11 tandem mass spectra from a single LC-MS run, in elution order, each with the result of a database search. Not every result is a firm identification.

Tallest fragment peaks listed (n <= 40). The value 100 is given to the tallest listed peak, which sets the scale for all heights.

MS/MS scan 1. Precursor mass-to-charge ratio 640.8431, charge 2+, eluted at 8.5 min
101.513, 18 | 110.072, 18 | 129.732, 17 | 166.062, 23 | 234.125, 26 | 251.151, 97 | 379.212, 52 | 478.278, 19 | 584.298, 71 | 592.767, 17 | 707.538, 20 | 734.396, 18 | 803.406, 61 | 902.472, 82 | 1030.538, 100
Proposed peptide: LHQVGQTGSTPR - 0.90
Chemical formula: C53H89N19O18
Matched intensity: 78%
Backbone bonds with an ion: 4 of 11
Protein: Electron transfer flavoprotein subunit alpha (C3Y92_01760, A0A4P6HI49)
Order not fixed by the main ion series: G5-R12
Ions assigned: 803.406 y_8+, 902.472 y_9+, 1030.538 y_10+, 584.298 y_11++, 251.151 b_2+, 379.212 b_3+, 478.278 b_4+, 110.072 imm H

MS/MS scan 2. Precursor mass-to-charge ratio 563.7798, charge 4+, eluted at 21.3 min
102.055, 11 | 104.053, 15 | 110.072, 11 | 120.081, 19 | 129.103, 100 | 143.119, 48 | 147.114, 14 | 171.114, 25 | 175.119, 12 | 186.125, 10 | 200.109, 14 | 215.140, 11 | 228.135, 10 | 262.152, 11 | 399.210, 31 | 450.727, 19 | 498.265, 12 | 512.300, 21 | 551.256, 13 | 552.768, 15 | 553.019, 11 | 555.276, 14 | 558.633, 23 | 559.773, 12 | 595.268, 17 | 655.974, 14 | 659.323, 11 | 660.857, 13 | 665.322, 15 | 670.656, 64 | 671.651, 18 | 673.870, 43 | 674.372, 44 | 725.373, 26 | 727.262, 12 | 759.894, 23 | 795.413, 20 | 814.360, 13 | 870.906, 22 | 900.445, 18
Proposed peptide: GGKPFTAFEKPENEGLIHSR, carrying a potassium ion in place of a proton (+37.956 Da) at an undetermined site - 0.40 / none of these - 0.60
Ions assigned: 175.119 y_1+, 262.152 y_2+, 399.210 y_3+, 200.109 y_3++, 512.300 y_4+, 228.135 y_6+++, 595.268 y_10++, 659.323 y_11++, 670.656 y_17+++, 814.360 b_15++, 870.906 b_16++, 102.055 imm E, 110.072 imm H, 120.081 imm F

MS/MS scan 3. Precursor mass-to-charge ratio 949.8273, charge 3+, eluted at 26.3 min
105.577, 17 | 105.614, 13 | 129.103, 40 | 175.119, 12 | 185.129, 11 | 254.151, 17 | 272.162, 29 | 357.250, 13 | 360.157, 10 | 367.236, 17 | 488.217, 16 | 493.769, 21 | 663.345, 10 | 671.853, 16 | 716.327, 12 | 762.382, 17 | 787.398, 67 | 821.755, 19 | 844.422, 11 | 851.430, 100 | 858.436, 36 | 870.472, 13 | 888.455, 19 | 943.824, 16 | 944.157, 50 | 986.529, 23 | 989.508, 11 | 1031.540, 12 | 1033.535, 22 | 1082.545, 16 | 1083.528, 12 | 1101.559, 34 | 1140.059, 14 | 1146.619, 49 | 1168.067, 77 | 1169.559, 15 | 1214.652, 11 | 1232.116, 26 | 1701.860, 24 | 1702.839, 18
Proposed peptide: not identified

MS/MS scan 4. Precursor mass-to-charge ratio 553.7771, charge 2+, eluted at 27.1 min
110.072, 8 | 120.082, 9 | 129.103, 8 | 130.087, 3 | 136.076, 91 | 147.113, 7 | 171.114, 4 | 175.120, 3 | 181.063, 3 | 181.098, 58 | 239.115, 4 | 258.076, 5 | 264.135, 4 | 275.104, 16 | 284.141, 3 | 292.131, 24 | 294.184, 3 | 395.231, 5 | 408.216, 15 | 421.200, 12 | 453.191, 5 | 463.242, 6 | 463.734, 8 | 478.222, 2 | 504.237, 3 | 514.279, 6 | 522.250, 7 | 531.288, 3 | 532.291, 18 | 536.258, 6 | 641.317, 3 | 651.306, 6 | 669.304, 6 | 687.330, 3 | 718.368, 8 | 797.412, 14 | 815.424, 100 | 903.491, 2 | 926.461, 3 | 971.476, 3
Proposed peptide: YQPWHTFK - 0.99
Chemical formula: C55H71N13O12
Matched intensity: 77%
Backbone bonds with an ion: 6 of 7
Protein: Adenylyl-sulfate reductase subunit alpha (aprA, A0A4P6HRV0)
Order not fixed by the main ion series: Y1-Q2
Ions assigned: 147.113 y_1+, 294.184 y_2+, 395.231 y_3+, 532.291 y_4+, 718.368 y_5+, 815.424 y_6+, 408.216 y_6++, 292.131 b_2+, 129.103 y_1-H2O+, 130.087 y_1-NH3+, 514.279 y_4-H2O+, 797.412 y_6-H2O+, 926.461 y_7-NH3+, 463.242 y_7-H2O++, 463.734 y_7-NH3++, 275.104 b_2-NH3+, 264.135 a_2+, 239.115 internal HT, 284.141 internal PW, 421.200 internal PWH, 522.250 internal PWHT, 110.072 imm H, 120.082 imm F, 136.076 imm Y

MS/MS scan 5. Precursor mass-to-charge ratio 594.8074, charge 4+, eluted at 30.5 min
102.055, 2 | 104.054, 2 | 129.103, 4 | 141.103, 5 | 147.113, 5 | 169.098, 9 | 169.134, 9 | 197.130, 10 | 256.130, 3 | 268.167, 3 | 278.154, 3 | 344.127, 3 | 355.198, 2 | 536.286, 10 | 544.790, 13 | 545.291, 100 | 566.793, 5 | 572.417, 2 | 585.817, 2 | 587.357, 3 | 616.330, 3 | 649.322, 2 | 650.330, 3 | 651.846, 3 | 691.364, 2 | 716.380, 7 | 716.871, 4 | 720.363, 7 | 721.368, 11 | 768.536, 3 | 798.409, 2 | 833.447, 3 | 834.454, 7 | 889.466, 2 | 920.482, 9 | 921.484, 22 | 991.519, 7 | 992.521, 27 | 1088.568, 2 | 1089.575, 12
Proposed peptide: LRDPDGHIVEVAEPMEAVIER with an M+1 precursor - 0.75 / none of these - 0.25
Ions assigned: 587.357 y_5+, 566.793 b_10++, 616.330 b_11++, 651.846 b_12++, 716.380 b_13++, 691.364 b_19+++, 102.055 imm E, 104.054 imm M

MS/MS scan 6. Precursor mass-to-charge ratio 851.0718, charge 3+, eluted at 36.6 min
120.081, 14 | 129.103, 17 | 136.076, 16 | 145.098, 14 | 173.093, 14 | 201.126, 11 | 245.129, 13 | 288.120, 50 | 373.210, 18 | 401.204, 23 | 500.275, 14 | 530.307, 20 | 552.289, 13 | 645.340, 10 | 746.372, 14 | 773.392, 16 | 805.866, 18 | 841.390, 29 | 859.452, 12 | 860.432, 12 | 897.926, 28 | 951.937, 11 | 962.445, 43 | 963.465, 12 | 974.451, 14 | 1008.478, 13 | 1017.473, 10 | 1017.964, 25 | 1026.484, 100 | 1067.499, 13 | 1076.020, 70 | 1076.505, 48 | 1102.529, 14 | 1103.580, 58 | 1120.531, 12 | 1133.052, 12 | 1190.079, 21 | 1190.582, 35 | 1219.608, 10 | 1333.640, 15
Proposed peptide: TADLVQEIAAASQEQNSGADQINR + a sodium ion in place of a proton (+21.982 Da) (site open) - 0.90
Protein: Chemotaxis protein (C3Y92_12585, A0A4P6HLF4)
Ions assigned: 530.307 y_4+, 645.340 y_5+, 773.392 y_7+, 860.432 y_8+, 974.451 y_9+, 1102.529 y_10+, 805.866 y_15++, 841.390 y_16++, 897.926 y_17++, 962.445 y_18++, 1026.484 y_19++, 1076.020 y_20++, 1190.079 y_22++, 173.093 b_2+, 288.120 b_3+, 401.204 b_4+, 500.275 b_5+, 1017.473 y_19-H2O++, 1017.964 y_19-NH3++, 1067.499 y_20-NH3++, 145.098 a_2+, 373.210 a_4+, 1190.582 y_22++ isotope

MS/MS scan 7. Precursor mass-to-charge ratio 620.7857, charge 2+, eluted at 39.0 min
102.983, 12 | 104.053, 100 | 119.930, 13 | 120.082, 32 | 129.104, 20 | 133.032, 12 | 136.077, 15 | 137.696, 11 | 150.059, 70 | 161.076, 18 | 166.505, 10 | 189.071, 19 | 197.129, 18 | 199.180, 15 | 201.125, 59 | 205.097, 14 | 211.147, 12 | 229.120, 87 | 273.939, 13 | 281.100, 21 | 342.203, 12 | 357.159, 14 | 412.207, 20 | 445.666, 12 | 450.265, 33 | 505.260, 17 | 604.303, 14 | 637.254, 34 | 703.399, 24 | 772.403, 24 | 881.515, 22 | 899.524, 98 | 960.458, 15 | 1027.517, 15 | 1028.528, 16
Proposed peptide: FGVSAAAPAMGMM - 0.80 / none of these - 0.20
Ions assigned: 150.059 y_1+, 281.100 y_2+, 637.254 y_6+, 205.097 b_2+, 604.303 b_7+, 772.403 b_9+, 960.458 b_11+, 357.159 internal PAMG, 104.053 imm M, 120.082 imm F

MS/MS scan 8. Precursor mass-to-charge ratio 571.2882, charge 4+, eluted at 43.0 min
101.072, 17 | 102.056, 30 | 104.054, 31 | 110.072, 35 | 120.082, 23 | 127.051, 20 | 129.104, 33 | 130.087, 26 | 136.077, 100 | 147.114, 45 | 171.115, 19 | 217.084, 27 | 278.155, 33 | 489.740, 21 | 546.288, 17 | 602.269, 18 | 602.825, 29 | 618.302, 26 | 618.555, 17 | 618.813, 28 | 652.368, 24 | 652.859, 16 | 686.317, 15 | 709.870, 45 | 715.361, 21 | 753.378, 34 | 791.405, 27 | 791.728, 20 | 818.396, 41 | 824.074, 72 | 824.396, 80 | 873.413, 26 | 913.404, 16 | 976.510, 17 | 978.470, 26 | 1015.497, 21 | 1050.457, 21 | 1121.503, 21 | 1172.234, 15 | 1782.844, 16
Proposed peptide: QDMLNVYDVLLHD(-18.01)HVVMMK - 0.35 / none of these - 0.65
Ions assigned: 147.114 y_1+, 278.155 y_2+, 978.470 y_8+, 489.740 y_8++, 546.288 y_9++, 602.825 y_10++, 652.368 y_11++, 709.870 y_12++, 791.405 y_13++, 602.269 b_5+, 129.104 y_1-H2O+, 130.087 y_1-NH3+, 824.396 y_7-NH3+, 101.072 a_1+, 104.054 imm M, 110.072 imm H, 136.077 imm Y

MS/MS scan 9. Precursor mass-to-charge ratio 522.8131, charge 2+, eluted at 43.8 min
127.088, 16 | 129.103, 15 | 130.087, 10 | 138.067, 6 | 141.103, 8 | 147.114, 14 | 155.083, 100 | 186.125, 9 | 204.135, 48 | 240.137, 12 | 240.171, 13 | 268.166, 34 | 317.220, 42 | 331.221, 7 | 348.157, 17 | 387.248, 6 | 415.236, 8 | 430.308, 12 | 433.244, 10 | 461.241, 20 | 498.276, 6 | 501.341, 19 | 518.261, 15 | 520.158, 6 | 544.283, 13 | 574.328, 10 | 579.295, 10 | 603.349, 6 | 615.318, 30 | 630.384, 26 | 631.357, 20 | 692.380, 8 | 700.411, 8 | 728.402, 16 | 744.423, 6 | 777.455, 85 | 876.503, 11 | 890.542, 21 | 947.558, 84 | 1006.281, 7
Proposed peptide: PGIFEAILGK - 0.99
Chemical formula: C50H81N11O13
Matched intensity: 81%
Backbone bonds with an ion: 9 of 9
Protein: Ubiquinol oxidase polypeptide II (cyoA, A0A4P6HNU3)
Order not fixed by the main ion series: none
Ions assigned: 147.114 y_1+, 204.135 y_2+, 317.220 y_3+, 430.308 y_4+, 501.341 y_5+, 630.384 y_6+, 777.455 y_7+, 890.542 y_8+, 947.558 y_9+, 155.083 b_2+, 268.166 b_3+, 415.236 b_4+, 544.283 b_5+, 615.318 b_6+, 728.402 b_7+, 129.103 y_1-H2O+, 130.087 y_1-NH3+, 186.125 y_2-H2O+, 127.088 a_2+, 240.171 a_3+, 700.411 a_7+, 348.157 internal FEA, 461.241 internal IFEA

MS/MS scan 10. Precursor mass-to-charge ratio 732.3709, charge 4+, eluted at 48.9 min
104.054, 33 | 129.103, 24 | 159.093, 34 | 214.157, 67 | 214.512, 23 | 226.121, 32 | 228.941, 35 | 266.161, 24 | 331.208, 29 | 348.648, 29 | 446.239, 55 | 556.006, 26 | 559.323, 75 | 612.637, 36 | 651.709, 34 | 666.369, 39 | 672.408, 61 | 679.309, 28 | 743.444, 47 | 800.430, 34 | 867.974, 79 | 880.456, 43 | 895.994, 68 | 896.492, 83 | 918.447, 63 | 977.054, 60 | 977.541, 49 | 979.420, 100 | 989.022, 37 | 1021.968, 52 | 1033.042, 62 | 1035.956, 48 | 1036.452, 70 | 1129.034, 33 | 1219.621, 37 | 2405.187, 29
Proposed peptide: GWNTPHEVAVPDTM(+15.99)TGPELLALLDVGR with a sodium ion in place of a proton (+21.982 Da); the site is not settled - 0.15 / GW(+15.99)NTPHEVAVPDTMTGPELLALLDVGR, carrying a sodium ion in place of a proton (+21.982 Da) at an undetermined site - 0.10 / GWNTPH(+15.99)EVAVPDTMTGPELLALLDVGR plus a sodium ion in place of a proton (+21.982 Da), site not determined - 0.05 / none of these - 0.70
Localization is not certain.
Ions assigned for the leading candidate: 331.208 y_3+, 446.239 y_4+, 559.323 y_5+, 672.408 y_6+, 743.444 y_7+, 918.447 y_17++, 979.420 b_18++, 1035.956 b_19++, 104.054 imm M, 159.093 imm W, 1036.452 b_19++ isotope

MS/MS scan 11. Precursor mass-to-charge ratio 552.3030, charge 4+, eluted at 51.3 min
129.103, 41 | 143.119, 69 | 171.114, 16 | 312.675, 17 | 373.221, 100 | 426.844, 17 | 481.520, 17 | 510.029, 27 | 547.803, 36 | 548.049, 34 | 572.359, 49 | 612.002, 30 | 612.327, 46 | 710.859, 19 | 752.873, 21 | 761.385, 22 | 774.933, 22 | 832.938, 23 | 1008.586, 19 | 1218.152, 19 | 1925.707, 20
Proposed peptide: GIDKAVASVVAELETLAKPTR with a calcium ion in place of two protons (+37.947 Da) (unlocalised) - 0.40 / none of these - 0.60
Ions assigned: 373.221 y_3+, 572.359 y_5+, 171.114 b_2+, 710.859 b_14++, 761.385 b_15++, 612.002 b_18+++, 752.873 b_15-NH3++, 143.119 a_2+, 547.803 p-H2O++++, 548.049 p-NH3++++

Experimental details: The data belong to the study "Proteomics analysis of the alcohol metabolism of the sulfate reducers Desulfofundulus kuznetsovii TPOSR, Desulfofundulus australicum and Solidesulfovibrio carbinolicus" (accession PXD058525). Recorded for this sample: material: cells; genotype: wild type; treatment: electron donor: methanol; dose: 20 mM; medium: sulfate basal medium with cobalt and vitamin B12; time: mid-exponential phase. Proteins were subjected to digestion with trypsin. Acquisition: HCD on Orbitrap Exploris 480.